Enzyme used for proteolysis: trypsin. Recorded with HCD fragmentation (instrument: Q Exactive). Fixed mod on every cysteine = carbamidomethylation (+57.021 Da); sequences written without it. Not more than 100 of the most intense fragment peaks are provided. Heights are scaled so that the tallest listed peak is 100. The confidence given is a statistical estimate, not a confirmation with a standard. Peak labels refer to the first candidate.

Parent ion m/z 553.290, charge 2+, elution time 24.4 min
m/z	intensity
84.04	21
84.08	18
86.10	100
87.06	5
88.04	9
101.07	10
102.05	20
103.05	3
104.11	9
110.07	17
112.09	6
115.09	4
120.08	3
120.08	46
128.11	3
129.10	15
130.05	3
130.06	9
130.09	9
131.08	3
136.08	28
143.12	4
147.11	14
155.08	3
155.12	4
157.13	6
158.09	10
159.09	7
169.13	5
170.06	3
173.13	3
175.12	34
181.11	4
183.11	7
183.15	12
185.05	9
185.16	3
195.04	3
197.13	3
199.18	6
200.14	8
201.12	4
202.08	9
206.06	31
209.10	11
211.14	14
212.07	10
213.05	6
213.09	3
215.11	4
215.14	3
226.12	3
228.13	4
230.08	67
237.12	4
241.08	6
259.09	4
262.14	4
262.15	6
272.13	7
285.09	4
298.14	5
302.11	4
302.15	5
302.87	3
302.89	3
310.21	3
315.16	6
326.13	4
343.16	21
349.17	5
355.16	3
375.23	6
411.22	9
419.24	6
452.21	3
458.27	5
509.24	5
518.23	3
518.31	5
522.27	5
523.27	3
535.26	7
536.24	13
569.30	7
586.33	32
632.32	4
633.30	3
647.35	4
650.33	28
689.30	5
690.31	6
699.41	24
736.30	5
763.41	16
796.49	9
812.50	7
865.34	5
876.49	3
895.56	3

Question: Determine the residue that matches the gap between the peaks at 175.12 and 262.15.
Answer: A difference of 87.03 is observed; it matches serine (S), residue mass 87.03.

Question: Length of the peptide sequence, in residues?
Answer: 9 residues.

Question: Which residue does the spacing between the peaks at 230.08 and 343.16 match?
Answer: Observed difference: 113.08. Matching residue: leucine or isoleucine (L/I). Residue mass: 113.08.

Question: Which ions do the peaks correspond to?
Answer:
175.12: y1 +R
262.15: y2 +S
375.23: y3 +L
522.27: y4 +M(ox)
650.33: y5 +Q
763.41: y6 +I
876.49: y7 +L
230.08: b2 +DN
343.16: b3 +L
158.09: y1-NH3
458.27: y4-CH4SO
586.33: y5-CH4SO
632.32: y5-H2O
633.30: y5-NH3
699.41: y6-CH4SO
812.50: y7-CH4SO
212.07: b2-H2O
213.05: b2-NH3
326.13: b3-NH3
88.04: a1
202.08: a2
315.16: a3
84.04: imm(Q-NH3)
86.10: imm(L/I)
87.06: imm(N)
101.07: imm(Q)
112.09: imm(R-NH3)

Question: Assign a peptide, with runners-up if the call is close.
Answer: DNLIQM(ox)LSR
How sure: 90%